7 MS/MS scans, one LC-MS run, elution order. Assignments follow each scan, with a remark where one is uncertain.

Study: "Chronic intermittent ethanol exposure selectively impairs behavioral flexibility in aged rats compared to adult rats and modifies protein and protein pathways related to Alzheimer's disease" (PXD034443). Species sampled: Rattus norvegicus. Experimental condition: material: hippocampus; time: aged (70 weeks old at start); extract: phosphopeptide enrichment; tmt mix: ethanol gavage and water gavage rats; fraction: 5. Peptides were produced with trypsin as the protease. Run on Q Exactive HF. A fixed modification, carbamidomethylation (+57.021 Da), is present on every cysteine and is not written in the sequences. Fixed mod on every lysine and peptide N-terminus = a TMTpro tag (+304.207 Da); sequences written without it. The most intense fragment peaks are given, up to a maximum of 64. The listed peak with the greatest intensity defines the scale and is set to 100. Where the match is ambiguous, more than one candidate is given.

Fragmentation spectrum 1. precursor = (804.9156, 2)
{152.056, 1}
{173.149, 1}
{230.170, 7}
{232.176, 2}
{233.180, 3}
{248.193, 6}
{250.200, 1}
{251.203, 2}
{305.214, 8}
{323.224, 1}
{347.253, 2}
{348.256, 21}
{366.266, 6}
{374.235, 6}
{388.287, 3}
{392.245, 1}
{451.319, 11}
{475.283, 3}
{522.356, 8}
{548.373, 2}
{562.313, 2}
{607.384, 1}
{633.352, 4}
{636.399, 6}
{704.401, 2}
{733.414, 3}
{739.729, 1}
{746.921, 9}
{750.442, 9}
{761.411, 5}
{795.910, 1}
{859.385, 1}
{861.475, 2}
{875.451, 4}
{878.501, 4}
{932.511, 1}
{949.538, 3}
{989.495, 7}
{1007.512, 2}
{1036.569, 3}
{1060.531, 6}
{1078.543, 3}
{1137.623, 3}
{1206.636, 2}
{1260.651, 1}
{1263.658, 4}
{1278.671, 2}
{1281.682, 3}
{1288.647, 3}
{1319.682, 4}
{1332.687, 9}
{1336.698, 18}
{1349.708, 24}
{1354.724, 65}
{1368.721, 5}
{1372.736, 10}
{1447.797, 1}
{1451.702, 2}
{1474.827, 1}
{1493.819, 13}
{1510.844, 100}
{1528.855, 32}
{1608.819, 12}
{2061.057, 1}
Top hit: S(ph)TSAQNNAK (75%) or ST(ph)SAQNNAK (20%)
Ions assigned, taking the likeliest candidate: y1+ +K at 451.319 | y2+ +A at 522.356 | y3+ +N at 636.399 | y4+ +N at 750.442 | y5+ +Q at 878.501 | y6+ +A at 949.538 | y7+ +S at 1036.569 | y8+ +T at 1137.623 | b5+ at 859.385 | y4-NH3+ at 733.414 | y5-NH3+ at 861.475 | y6-NH3+ at 932.511 | b2-H3PO4+ at 475.283 | b3-H3PO4+ at 562.313 | b4-H3PO4+ at 633.352 | b5-H3PO4+ at 761.411 | b6-H3PO4+ at 875.451 | b7-H3PO4+ at 989.495 | b8-H3PO4+ at 1060.531 | precursor-H2O++ at 795.910 | precursor+ at 1608.819 | cleaved tag at 305.214

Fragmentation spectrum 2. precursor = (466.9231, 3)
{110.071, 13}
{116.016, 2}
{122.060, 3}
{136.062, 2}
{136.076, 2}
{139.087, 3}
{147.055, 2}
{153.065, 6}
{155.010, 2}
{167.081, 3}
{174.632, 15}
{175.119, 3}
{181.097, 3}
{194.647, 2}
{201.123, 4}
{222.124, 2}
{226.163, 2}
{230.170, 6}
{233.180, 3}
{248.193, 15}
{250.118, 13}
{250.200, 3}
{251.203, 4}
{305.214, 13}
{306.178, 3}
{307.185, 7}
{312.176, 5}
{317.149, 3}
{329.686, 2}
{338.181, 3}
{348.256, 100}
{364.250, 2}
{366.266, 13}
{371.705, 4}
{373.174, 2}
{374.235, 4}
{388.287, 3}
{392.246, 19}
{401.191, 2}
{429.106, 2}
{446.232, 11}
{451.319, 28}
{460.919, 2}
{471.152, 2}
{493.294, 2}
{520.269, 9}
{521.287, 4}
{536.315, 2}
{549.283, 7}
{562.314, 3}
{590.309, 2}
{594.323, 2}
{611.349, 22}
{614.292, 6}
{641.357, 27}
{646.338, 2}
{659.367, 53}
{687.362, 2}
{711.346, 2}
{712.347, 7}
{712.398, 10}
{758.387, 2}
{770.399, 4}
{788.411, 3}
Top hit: SES(-h2o)PTCK (85%)
Elemental formula: C47[13C]14H101N11[15N]4O19S; Share of listed intensity explained: 34%; Protein's organism: Rattus norvegicus
Ions assigned: y1+ +K at 451.319 | y1++ at 226.163 | y2+ +C at 611.349 | y2++ at 306.178 | y3+ +T at 712.398 | b1+ +S at 392.246 | b2+ +E at 521.287 | b3+ +S(-h2o) at 590.309 | b4+ +P at 687.362 | b5+ +T at 788.411 | y2-NH3+ at 594.323 | b5-H2O+ at 770.399 | a1+ at 364.250 | a2+ at 493.294 | a3+ at 562.314 | a4+ at 659.367 | precursor-H2O+++ at 460.919 | cleaved tag at 305.214

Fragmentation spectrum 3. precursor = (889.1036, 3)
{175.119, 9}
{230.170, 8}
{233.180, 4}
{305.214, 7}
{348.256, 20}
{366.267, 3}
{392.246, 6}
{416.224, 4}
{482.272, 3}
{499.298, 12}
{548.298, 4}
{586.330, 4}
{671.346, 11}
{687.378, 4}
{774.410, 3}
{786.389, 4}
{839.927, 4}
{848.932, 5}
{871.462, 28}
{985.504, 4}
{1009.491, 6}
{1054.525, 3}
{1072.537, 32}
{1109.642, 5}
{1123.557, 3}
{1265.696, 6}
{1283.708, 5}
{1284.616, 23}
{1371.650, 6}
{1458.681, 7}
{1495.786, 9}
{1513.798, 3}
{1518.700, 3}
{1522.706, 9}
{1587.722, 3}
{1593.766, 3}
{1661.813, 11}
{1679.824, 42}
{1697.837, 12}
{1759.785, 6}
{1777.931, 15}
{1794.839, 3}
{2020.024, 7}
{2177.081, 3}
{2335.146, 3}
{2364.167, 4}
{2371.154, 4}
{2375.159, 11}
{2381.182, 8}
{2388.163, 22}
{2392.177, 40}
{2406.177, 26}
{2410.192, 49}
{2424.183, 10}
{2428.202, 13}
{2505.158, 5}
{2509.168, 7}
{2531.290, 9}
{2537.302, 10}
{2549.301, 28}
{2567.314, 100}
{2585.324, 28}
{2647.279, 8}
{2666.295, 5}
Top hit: SSS(ph)KESSPN(deam)SNPSTSPGGIR (90%)
Elemental formula: C94[13C]14H180N27[15N]4O44P; Share of listed intensity explained: 26%; Protein's organism: Rattus norvegicus
Ions assigned: y1+ +R at 175.119 | y5+ at 499.298 | y6+ +S at 586.330 | y7+ +T at 687.378 | y8+ +S at 774.410 | y9+ +P at 871.462 | y10+ +N at 985.504 | y11+ +S at 1072.537 | y13+ +PN(deam) at 1284.616 | y14+ +S at 1371.650 | y15+ +S at 1458.681 | y16+ +E at 1587.722 | y17+ +K at 2020.024 | b1+ +S at 392.246 | b9+ at 1593.766 | b11+ +SN at 1794.839 | y5-NH3+ at 482.272 | y11-H2O+ at 1054.525 | b3-H3PO4+ at 548.298 | b5-H3PO4+ at 1109.642 | b7-H3PO4+ at 1283.708 | b9-H3PO4+ at 1495.786 | b11-H3PO4++ at 848.932 | cleaved tag at 305.214

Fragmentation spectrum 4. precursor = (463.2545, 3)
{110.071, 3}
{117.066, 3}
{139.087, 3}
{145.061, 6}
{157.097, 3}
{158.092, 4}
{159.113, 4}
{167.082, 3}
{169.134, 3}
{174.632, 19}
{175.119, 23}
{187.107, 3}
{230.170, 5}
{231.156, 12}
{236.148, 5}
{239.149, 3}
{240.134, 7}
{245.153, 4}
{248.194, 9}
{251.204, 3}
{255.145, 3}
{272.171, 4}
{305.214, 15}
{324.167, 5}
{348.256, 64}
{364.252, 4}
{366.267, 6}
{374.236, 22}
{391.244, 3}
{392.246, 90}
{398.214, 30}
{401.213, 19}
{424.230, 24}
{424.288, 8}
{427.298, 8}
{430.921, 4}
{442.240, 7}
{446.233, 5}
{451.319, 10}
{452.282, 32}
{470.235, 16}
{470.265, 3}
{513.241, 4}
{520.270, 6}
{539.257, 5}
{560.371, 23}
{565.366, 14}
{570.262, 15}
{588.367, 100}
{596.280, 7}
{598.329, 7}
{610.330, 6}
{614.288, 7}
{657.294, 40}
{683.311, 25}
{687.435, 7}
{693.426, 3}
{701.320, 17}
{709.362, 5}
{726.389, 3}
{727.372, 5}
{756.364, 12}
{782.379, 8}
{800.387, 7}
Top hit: SPVVSGDTS(-h2o)PR (80%) or SPVVSGDT(-h2o)SPR (10%)
Ions assigned, taking the likeliest candidate: y1+ +R at 175.119 | y2+ +P at 272.171 | y4+ +TS(-h2o) at 442.240 | y6+ +GD at 614.288 | y7+ +S at 701.320 | y8+ +V at 800.387 | b1+ +S at 392.246 | b3+ +PV at 588.367 | b4+ +V at 687.435 | y1-NH3+ at 158.092 | y2-NH3+ at 255.145 | y3-NH3+ at 324.167 | y4-H2O+ at 424.230 | y5-H2O+ at 539.257 | y6-H2O+ at 596.280 | y7-H2O+ at 683.311 | y8-H2O+ at 782.379 | a1+ at 364.252 | a3+ at 560.371 | internal SG-CO at 117.066 | internal S(-h2o)P-CO at 139.087 | internal SG at 145.061 | internal VS-CO at 159.113 | internal S(-h2o)P at 167.082 | internal VS at 187.107 | cleaved tag at 305.214

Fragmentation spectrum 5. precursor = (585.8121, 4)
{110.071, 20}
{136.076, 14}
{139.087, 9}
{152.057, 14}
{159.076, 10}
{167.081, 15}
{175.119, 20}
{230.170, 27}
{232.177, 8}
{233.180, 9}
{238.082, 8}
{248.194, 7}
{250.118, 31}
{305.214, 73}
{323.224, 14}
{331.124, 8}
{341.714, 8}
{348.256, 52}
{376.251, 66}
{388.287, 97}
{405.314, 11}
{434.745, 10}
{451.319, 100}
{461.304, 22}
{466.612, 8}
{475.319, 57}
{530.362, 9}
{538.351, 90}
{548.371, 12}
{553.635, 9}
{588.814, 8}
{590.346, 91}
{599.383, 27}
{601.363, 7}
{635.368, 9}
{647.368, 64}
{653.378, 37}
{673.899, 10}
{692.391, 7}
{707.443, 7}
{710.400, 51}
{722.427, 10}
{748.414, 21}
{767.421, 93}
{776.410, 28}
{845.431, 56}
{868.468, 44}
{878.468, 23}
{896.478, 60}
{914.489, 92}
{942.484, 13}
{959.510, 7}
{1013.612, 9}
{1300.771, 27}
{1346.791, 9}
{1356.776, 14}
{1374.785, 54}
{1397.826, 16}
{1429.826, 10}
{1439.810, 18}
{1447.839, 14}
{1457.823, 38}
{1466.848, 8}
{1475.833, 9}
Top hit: AVN(deam)GES(ph)PKTGGDSK (90%)
Elemental formula: C78[13C]21H166N19[15N]6O36P; Share of listed intensity explained: 63%
Ions assigned: y1+ +K at 451.319 | y2+ +S at 538.351 | y3+ +D at 653.378 | y4+ +G at 710.400 | y5+ +G at 767.421 | y6+ +T at 868.468 | y7+ +K at 1300.771 | y8+ +P at 1397.826 | y8+++ at 466.612 | b1+ +A at 376.251 | b2+ +V at 475.319 | b3+ +N(deam) at 590.346 | b4+ +G at 647.368 | b5+ +E at 776.410 | y3-H2O+ at 635.368 | y4-H2O+ at 692.391 | y9-H3PO4+ at 1466.848 | b6-H3PO4+ at 845.431 | b7-H3PO4+ at 942.484 | b8-H3PO4+ at 1374.785 | b9-H3PO4+ at 1475.833 | b13-H3PO4++ at 896.478 | a1+ at 348.256 | a5+ at 748.414 | internal TG at 159.076 | internal TGGD at 331.124 | internal PK at 530.362 | cleaved tag at 305.214

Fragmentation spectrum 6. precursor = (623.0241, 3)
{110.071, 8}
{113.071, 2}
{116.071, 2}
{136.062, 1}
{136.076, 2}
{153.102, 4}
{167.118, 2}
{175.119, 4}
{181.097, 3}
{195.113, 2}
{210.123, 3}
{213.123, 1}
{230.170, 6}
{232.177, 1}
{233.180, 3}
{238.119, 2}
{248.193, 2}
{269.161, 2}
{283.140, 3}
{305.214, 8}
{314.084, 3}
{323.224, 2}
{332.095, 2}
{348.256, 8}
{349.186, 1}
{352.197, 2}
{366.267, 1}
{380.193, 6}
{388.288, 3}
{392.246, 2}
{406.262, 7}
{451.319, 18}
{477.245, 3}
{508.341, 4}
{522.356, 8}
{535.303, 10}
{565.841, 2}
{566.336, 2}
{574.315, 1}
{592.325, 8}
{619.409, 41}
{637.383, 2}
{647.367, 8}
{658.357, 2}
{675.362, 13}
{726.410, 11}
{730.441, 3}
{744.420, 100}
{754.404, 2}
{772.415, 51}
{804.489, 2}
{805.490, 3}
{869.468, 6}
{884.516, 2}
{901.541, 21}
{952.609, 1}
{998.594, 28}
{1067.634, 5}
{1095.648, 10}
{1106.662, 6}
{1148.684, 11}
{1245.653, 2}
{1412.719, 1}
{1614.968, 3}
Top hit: no peptide assigned

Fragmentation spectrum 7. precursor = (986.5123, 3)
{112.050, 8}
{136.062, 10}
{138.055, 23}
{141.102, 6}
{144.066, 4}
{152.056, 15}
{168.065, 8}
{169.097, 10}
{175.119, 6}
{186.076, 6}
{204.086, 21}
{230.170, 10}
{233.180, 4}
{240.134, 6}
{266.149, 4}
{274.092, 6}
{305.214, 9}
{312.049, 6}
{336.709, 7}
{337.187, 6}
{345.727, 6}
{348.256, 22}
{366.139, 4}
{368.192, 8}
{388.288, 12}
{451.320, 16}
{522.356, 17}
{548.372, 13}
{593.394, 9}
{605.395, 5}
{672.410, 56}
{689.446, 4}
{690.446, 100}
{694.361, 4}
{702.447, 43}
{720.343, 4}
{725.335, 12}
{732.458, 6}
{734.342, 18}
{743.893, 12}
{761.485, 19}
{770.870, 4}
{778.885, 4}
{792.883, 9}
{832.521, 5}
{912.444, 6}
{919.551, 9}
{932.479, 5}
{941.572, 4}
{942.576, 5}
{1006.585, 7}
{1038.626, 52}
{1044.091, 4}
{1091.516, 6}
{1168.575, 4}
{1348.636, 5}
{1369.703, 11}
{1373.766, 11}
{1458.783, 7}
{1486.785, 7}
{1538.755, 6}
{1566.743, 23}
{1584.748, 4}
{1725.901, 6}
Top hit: GRAT(ph)PATEESTVPAAQSSAAPAAK (90%)
Elemental formula: C110[13C]14H208N31[15N]4O45P; Share of listed intensity explained: 51%; Protein's organism: Rattus norvegicus; Termini: one end was not made by the enzyme
Ions assigned: y1+ +K at 451.320 | y2+ +A at 522.356 | y3+ +A at 593.394 | y4+ +P at 690.446 | y4++ at 345.727 | y5+ +A at 761.485 | y6+ +A at 832.521 | y7+ +S at 919.551 | y8+ +S at 1006.585 | y12+ at 1373.766 | b8+ at 1168.575 | b12+ at 1584.748 | b12++ at 792.883 | b15++ +PAA at 912.444 | b4-H3PO4+ at 672.410 | b4-H3PO4++ at 336.709 | b11-H3PO4++ at 694.361 | b11-H2O++ at 734.342 | b12-H3PO4+ at 1486.785 | b12-H2O+ at 1566.743 | b12-H3PO4++ at 743.893 | b15-H3PO4+ at 1725.901 | internal PA-CO at 141.102 | internal PA at 169.097 | internal PAA at 240.134 | internal PAAQ at 368.192 | cleaved tag at 305.214